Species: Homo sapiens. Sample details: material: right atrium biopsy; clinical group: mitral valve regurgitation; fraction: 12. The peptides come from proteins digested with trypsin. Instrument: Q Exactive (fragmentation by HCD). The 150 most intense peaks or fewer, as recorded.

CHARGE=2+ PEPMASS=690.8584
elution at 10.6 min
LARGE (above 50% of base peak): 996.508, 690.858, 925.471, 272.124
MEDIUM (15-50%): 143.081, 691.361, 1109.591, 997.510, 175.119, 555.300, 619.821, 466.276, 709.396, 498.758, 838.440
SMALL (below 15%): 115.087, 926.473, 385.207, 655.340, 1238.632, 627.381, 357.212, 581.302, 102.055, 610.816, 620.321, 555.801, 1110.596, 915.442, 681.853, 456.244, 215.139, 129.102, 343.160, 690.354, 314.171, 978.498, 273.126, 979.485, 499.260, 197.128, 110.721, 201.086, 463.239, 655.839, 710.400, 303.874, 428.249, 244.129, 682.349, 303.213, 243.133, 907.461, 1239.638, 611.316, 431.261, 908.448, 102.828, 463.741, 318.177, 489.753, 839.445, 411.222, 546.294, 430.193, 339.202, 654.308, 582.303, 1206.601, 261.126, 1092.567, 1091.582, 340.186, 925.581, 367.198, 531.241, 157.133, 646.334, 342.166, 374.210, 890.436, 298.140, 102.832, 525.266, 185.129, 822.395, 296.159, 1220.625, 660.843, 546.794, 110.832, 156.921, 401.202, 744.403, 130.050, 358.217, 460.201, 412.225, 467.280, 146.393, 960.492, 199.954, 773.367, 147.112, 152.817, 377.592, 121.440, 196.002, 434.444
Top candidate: AAEIASEKDYKR [99%]
Monoisotopic mass: 1379.7045 Da; Mass error: -1.6 ppm; Intensity explained: 92%; Residues whose order the peaks leave open: none
Identified fragments:
Imm-E: 102.055
a2: 115.087
b2: 143.081
internal-IA-CO: 157.133
y1: 175.119
internal-IA: 185.129
internal-AE: 201.086
internal-EI-CO: 215.139
internal-EI: 243.133
a3: 244.129
b3: 272.124
b3 isotope: 273.126
internal-AEI-H2O: 296.159
y2: 303.213
internal-AEI: 314.171
a4: 357.212
a4 isotope: 358.217
b4-H2O: 367.198
b4: 385.207
internal-EIAS: 401.202
a5: 428.249
b5: 456.244
internal-SEKD: 460.201
y7 2+: 463.239
y7 2+ isotope: 463.741
y3: 466.276
y3 isotope: 467.280
y8-H2O 2+: 489.753
y8 2+: 498.758
y8 2+ isotope: 499.260
b6-H2O: 525.266
b10-NH3 2+: 531.241
y9-H2O 2+: 546.294
y9-H2O 2+ isotope: 546.794
y9 2+: 555.300
y9 2+ isotope: 555.801
y4: 581.302
y4 isotope: 582.303
y10-H2O 2+: 610.816
y10-H2O 2+ isotope: 611.316
y10 2+: 619.821
y10 2+ isotope: 620.321
y11-H2O 2+: 646.334
b7-H2O: 654.308
y11 2+: 655.340
y11 2+ isotope: 655.839
parent-H2O 2+: 681.853
parent-H2O 2+ isotope: 682.349
parent 2+: 690.858
parent 2+ isotope: 691.361
y5: 709.396
y5 isotope: 710.400
y6: 838.440
y6 isotope: 839.445
y7-H2O: 907.461
y7-NH3: 908.448
b9: 915.442
y7: 925.471
y7 isotope: 926.473
y8-H2O: 978.498
y8-NH3: 979.485
y8: 996.508
y8 isotope: 997.510
y9-H2O: 1091.582
y9-NH3: 1092.567
y9: 1109.591
y9 isotope: 1110.596
b11: 1206.601
y10-H2O: 1220.625
y10: 1238.632
y10 isotope: 1239.638